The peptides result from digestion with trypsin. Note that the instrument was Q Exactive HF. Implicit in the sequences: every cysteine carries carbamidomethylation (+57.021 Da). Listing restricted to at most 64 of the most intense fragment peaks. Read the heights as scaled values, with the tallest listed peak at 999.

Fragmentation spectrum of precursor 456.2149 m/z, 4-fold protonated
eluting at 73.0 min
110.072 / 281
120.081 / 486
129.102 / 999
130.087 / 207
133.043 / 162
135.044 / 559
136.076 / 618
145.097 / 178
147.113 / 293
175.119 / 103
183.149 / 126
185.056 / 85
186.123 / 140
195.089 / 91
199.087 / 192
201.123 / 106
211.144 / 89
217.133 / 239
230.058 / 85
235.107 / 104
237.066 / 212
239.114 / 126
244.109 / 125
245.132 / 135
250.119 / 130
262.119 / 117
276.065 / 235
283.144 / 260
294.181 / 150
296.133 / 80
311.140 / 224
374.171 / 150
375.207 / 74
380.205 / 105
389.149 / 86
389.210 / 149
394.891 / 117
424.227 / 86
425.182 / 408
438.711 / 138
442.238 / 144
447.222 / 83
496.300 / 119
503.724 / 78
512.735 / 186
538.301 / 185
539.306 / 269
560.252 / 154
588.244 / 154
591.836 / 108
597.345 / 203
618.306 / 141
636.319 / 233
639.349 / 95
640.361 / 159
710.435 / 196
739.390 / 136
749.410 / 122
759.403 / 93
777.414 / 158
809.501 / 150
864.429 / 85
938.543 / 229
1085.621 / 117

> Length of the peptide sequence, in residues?
The peptide is 15 residues long.

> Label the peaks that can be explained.
147.113 y1
442.238 y4
636.319 y6
749.410 y7
375.207 y7^2
864.429 y8
512.735 y9^2
311.140 b2
425.182 b3
588.244 b4
129.102 y1-H2O
130.087 y1-NH3
424.227 y4-H2O
618.306 y6-H2O
503.724 y9-H2O^2
283.144 a2
560.252 a4
296.133 internal GHT
389.149 internal LCD
110.072 Imm-H
120.081 Imm-F
133.043 Imm-C(cam)
136.076 Imm-Y

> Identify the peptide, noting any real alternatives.
* YFNYPLCDLGHTGHK, 0.99
Likely interfering peptide: GKPFEVLTHLAR (3+, m/z 456.60): y1 175.119, b2 186.123, y4 496.300, y5 597.345, y6 710.435, y7 809.501, y8 938.543